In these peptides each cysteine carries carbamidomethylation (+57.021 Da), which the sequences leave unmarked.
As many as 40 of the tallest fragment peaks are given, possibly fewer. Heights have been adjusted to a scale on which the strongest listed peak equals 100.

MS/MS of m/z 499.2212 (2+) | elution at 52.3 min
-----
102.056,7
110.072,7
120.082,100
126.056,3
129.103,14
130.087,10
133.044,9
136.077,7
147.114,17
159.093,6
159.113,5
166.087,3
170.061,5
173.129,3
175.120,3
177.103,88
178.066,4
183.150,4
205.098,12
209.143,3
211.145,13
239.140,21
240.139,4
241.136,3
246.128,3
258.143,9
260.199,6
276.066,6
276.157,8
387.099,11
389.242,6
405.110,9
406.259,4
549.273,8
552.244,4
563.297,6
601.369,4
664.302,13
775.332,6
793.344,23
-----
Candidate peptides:
1. GFEDCLEK [high, 99%]
Chemical formula: C42H64N10O16S; Theoretical neutral mass: 996.4222 Da; Error: +5.6 ppm; Intensity explained: 74%; Cleavages seen: 6 of 7; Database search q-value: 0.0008; Protein's organism: Candida albicans
Fragment matches:
y1: 147.114
y2: 276.157
y3: 389.242
y4: 549.273
y5: 664.302
y6: 793.344
b2: 205.098
y1-H2O: 129.103
y1-NH3: 130.087
y2-H2O: 258.143
y6-H2O: 775.332
a2: 177.103
internal-DC: 276.066
internal-EDC-H2O: 387.099
internal-EDC: 405.110
imm. E: 102.056
imm. F: 120.082
imm. C(cam): 133.044

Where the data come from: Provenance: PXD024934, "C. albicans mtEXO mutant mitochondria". Origin (species): Candida albicans. Sample details: material: isolated mitochondria; extract: FASP trypsin digest. Protein digestion was performed with trypsin. MS2 spectra: HCD, acquired on LTQ Orbitrap Elite.